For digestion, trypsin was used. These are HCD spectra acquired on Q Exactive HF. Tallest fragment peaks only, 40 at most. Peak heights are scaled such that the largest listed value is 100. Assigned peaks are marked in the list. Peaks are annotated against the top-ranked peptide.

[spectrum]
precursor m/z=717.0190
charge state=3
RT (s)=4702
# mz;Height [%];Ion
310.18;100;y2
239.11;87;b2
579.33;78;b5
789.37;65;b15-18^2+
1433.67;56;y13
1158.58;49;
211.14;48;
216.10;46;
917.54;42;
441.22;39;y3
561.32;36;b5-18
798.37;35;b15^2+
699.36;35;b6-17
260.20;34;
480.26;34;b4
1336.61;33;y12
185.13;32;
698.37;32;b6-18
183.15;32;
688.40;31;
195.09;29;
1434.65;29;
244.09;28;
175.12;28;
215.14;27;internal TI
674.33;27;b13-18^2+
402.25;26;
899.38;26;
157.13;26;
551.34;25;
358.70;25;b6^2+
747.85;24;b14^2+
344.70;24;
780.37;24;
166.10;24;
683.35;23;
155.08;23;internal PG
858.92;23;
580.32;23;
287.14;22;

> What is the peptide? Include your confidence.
{"HTIQVHPGSSGYTETLMYK": 0.99}

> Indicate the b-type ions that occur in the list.
b2, b4, b5, b6, b14 and b15.

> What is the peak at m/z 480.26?
m/z 480.26 represents b4, namely the first 4 residues (HTIQ), charge 1+.

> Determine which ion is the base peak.
The peak at m/z 310.18 is y2: the last 2 residues (YK), charge 1+.